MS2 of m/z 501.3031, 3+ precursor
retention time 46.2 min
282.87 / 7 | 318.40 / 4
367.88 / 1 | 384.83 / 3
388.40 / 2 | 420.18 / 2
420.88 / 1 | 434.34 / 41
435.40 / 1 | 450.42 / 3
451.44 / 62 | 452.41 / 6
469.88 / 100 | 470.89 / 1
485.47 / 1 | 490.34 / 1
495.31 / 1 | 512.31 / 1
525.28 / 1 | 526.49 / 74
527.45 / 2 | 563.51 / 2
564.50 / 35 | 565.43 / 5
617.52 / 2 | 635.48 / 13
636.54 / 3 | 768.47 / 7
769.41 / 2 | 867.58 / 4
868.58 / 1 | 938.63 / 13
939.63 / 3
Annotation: y1 = 451.44, y2 = 564.50, y2(2+) = 282.87, y3(2+) = 318.40, b2 = 490.34, b4 = 768.47, b4(2+) = 384.83, b5 = 867.58, b5(2+) = 434.34, b6 = 938.63, b6(2+) = 469.88, b7(2+) = 526.49, y3 or b3-H2O = 635.48, y1 iso1 = 452.41, y2 iso1 = 565.43, b4 iso1 = 769.41, b5 iso1 = 868.58, b6 iso1 = 939.63
Best candidate: [+304.2071]-GQYDVAIK[+304.2071]
Probability correct: 99%
Could also be: nothing close
Elemental formula: C56[13C]14H114N12[15N]4O19
Monoisotopic mass: 1500.8797 Da
Error: +5.2 ppm
Share of listed intensity explained: 94%
Cleavages seen: 5 of 7
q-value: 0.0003
From protein: Tyrosine-protein kinase BTK (BTK, Q06187)
Organism: Homo sapiens

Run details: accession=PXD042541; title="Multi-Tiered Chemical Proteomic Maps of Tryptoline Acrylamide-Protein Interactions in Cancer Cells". The sample material stems from Homo sapiens. Sample details: strain: Ramos; material: cells. Protein digestion was performed with trypsin. Peptide fragmentation: CID. Expect fragment mass errors of up to 0.5 m/z.